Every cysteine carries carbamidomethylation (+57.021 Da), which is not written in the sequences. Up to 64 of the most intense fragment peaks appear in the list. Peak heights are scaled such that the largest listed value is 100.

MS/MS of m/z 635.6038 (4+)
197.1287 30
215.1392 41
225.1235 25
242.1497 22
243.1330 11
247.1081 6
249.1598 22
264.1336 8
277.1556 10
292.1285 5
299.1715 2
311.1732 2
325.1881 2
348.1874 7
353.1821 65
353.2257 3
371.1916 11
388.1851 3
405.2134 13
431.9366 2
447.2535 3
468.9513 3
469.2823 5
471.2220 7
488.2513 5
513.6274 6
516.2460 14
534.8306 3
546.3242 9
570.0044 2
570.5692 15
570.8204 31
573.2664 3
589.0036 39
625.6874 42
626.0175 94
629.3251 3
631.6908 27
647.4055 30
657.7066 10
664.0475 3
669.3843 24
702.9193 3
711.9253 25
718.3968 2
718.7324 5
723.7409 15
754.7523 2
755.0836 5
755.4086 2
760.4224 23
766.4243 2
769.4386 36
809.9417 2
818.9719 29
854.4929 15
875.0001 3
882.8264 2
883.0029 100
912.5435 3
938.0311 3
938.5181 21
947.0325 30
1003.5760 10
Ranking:
1) ELQYLQGAVDEPKRPLAAIVGGSK [confident, 99%]
Mods: none
Calculated monoisotopic mass: 2538.3806 Da
Intensity explained: 68%
Bond coverage: 14 of 23
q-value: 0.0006
Ions assigned: y18^2+ (883.0029), b3-H2O (353.1821), a2 (215.1392), y18^3+ (589.0036), y15^2+ (769.4386), y13^2+ (647.4055), y19^2+ (947.0325), y16^2+ (818.9719), y19^3+ (631.6908), y14^2+ (711.9253), b2-H2O (225.1235), y20^3+ (669.3843), int(YL-CO) (249.1598), int(LQ) (242.1497), y19-NH3^2+ (938.5181), y17^2+ (854.4929), y21^3+ (723.7409), b4-H2O (516.2460), int(LQY) (405.2134), b3 (371.1916), b2 (243.1330), y20^2+ (1003.5760), int(YL) (277.1556), y16^3+ (546.3242), int(QY-CO) (264.1336), y4 (348.1874), int(QY) (292.1285), y5 (447.2535), y11^2+ (534.8306), y10 (912.5435), y19-H2O^2+ (938.0311), b5-H2O (629.3251), y14-H2O^2+ (702.9193), y22^3+ (766.4243), y13^3+ (431.9366), int(LQG) (299.1715)

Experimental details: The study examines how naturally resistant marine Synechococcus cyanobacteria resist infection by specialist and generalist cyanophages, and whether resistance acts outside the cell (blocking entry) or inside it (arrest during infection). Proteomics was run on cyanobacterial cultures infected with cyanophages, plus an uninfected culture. Conditions of this sample: organism: Synechococcus; treatment: cyanophage infection. Enzyme: trypsin. The fragmentation method was HCD, and the measurements were made on Q Exactive.